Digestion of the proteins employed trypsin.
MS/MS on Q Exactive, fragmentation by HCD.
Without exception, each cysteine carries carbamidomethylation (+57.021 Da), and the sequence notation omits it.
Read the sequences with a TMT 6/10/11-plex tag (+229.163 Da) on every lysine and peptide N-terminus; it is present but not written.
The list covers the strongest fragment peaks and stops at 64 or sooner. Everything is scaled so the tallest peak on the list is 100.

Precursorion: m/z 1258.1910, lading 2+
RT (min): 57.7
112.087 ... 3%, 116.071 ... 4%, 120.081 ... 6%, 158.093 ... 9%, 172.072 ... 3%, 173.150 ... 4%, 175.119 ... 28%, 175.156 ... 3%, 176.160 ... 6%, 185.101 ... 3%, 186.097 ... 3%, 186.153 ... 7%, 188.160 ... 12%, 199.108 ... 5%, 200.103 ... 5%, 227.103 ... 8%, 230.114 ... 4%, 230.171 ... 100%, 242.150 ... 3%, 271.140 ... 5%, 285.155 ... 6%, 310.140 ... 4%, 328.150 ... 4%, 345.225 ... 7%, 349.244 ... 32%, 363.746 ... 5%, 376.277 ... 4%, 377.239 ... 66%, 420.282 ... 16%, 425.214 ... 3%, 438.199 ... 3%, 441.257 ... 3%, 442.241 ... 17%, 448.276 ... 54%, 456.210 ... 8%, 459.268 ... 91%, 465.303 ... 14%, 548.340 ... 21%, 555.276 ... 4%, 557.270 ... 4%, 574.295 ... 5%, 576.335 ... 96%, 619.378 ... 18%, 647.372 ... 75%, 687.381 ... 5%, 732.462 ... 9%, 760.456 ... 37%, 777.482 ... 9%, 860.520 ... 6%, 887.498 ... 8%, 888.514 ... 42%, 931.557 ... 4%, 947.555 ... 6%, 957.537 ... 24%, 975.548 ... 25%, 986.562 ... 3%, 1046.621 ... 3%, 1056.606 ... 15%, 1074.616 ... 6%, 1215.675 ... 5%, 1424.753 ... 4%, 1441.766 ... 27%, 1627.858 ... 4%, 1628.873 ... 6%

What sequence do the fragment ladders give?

The precursor ion (m/z 1258.1910, charge 2+) has a neutral mass of 2514.367 Da.

y ladder, starting at 19.018 for water plus a proton, read from the C-terminus:
y1 175.119: +156.101 = R
y3 345.225: +170.106 = a gap that could be A + V, or G + L/I
y4 459.268: +114.043 = N
y5 574.295: +115.027 = D
y6 687.381: +113.086 = L/I
y8 887.498: +200.117 = a gap that could be L/I + S, or T + V
y9 986.562: +99.064 = V
y11 1215.675: +229.113 = a gap that could be Q + T
y13 1441.766: +226.091 = a gap that could be E + P
y 1627.858: +186.092 = a gap that could be W, or S + V
Intact peptide (MH+) less the final y ion: 887.52 = a gap of unknown composition

b-ion ladder, read starting at the N-terminus, from a single proton (1.007):
b1 377.239: +376.232 = F with the terminal +229.16
b2 448.276: +71.037 = A
b3 576.335: +128.059 = Q
b4 647.372: +71.037 = A
b5 760.456: +113.084 = L/I
b6 888.514: +128.058 = Q
b7 975.548: +87.034 = S
b8 1074.616: +99.068 = V
b 1628.873: +554.257 = a gap of unknown composition

What the steps support is FAQALQSV[226.091][229.113]V[200.117]LDN[170.106]R; they leave the rest open. Mass does not tell L from I, so L stands for either.

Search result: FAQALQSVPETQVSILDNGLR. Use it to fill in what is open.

226.091 Da is PE, whose residues add up to 226.095.
229.113 Da is TQ, whose residues add up to 229.106.
200.117 Da is SI, whose residues add up to 200.116.
170.106 Da is GL, whose residues add up to 170.106.
The whole peptide comes to 2514.364 Da, against 2514.367 measured.

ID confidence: 99%
Annotated peaks: imm(R-17) = 112.09 | imm(F) = 120.08 | y1-17 = 158.09 | internal-NG = 172.07 | y1 = 175.12 | internal-PE-28 = 199.11 | internal-AQ = 200.10 | internal-PE = 227.10 | internal-TQ = 230.11 | tag ion = 230.17 | internal-LQ = 242.15 | internal-AQA = 271.14 | internal-NGL = 285.16 | internal-PET-18 = 310.14 | internal-PET = 328.15 | y3 = 345.23 | a1 = 349.24 | b1 = 377.24 | a2 = 420.28 | y4-18 = 441.26 | y4-17 = 442.24 | b2 = 448.28 | internal-PETQ = 456.21 | y4 = 459.27 | a3 = 548.34 | internal-PETQV = 555.28 | y5-17 = 557.27 | y5 = 574.30 | b3 = 576.34 | a4 = 619.38 | b4 = 647.37 | y6 = 687.38 | a5 = 732.46 | b5 = 760.46 | a6 = 860.52 | y8 = 887.50 | b6 = 888.51 | a7 = 947.56 | b7-18 = 957.54 | b7 = 975.55 | y9 = 986.56 | a8 = 1046.62 | b8-18 = 1056.61 | b8 = 1074.62 | y11 = 1215.68 | y13 = 1441.77 | y15 = 1627.86 | b13 = 1628.87